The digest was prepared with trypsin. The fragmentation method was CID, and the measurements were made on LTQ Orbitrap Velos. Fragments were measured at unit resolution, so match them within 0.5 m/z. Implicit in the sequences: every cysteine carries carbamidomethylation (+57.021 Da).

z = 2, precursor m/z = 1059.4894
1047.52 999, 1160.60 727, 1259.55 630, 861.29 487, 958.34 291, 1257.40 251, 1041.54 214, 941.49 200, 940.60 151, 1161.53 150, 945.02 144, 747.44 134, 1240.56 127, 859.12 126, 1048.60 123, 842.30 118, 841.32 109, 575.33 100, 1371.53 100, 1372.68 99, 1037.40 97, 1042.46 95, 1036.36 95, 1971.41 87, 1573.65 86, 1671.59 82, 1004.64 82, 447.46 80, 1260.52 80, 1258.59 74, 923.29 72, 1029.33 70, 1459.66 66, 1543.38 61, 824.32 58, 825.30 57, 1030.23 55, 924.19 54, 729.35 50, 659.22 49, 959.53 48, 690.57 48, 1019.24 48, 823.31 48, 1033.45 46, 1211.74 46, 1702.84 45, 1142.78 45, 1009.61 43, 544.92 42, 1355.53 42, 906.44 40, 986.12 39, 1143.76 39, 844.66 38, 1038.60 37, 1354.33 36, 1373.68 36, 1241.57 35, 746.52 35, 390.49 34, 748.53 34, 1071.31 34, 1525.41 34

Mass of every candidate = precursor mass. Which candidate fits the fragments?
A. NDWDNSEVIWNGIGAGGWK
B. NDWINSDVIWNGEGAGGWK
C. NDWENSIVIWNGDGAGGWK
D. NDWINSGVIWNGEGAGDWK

C, peptide NDWENSIVIWNGDGAGGWK.

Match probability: 0.99
Fragment matches:
y10: 1047.52
y11: 1160.60
y12: 1259.55
y9: 861.29
b8: 958.34
b10: 1257.40
b8-NH3: 941.49
y11 iso1: 1161.53
y17(2+): 945.02
y8: 747.44
b10-NH3: 1240.56
b7: 859.12
y10 iso1: 1048.60
b7-NH3: 842.30
b7-H2O: 841.32
y6: 575.33
b11: 1371.53
y15: 1573.65
b15: 1671.59
y12 iso1: 1260.52
b10 iso1: 1258.59
y10-H2O: 1029.33
y14: 1459.66
y10-H2O iso1: 1030.23
b5: 659.22
b8 iso1: 959.53
y16: 1702.84
b4: 544.92
y13-NH3: 1355.53
y8 iso1: 748.53
b9: 1071.31
b13-H2O: 1525.41